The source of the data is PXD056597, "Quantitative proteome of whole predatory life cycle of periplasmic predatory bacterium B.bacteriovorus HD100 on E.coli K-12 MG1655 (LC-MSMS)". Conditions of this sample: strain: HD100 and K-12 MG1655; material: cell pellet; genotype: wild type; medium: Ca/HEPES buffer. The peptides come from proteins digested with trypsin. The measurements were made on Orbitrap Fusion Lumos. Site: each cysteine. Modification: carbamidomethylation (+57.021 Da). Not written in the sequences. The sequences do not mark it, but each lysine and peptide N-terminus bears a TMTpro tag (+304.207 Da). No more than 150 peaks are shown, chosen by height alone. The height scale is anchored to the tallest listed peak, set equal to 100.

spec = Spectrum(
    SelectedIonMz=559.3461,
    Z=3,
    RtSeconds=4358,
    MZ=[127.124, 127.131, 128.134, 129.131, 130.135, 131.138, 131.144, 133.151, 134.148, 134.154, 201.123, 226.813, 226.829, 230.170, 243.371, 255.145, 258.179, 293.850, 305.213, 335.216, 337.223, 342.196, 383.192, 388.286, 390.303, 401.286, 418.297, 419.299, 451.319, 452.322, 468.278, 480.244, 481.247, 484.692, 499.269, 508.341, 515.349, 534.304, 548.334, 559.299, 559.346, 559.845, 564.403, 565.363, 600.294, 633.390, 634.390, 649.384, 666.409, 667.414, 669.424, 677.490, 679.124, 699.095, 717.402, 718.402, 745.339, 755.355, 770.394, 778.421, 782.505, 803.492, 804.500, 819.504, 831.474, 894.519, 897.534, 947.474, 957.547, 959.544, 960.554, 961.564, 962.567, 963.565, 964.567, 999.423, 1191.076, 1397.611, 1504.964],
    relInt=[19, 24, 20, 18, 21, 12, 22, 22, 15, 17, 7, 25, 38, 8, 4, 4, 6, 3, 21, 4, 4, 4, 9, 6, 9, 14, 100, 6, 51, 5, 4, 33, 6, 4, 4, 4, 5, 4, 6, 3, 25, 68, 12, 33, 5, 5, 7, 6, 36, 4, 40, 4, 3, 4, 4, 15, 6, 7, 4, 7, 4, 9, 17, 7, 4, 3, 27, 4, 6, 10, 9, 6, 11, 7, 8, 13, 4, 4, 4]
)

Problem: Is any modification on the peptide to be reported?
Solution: Negative.

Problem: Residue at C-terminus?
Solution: It is lysine (K).

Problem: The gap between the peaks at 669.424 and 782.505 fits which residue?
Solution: Gap of 113.081 observed, consistent with residue mass 113.084 for leucine or isoleucine (L/I).

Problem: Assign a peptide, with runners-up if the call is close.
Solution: LPPGIDITNK (prob. 99%)

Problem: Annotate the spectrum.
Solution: 451.319 y(1)+; 565.363 y(2)+; 666.409 y(3)+; 894.519 y(5)+; 418.297 b(1)+; 515.349 b(2)+; 669.424 b(4)+; 782.505 b(5)+; 897.534 b(6)+; 548.334 y(2)-NH3+; 649.384 y(3)-NH3+; 390.303 a(1)+; 559.346 parent+++; 383.192 internal PGID; 480.244 internal PPGID; 305.213 intact tag; 127.124 tag reporter; 127.131 tag reporter; 128.134 tag reporter; 129.131 tag reporter; 130.135 tag reporter; 131.138 tag reporter; 131.144 tag reporter; 133.151 tag reporter; 134.148 tag reporter; 134.154 tag reporter; 419.299 b(1)+ iso1; 452.322 y(1)+ iso1; 481.247 internal PPGID iso1; 667.414 y(3)+ iso1

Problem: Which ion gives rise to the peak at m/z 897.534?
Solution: m/z 897.534 = b(6)+; the first 6 residues (LPPGID), charge 1+.

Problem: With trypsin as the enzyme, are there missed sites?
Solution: Zero.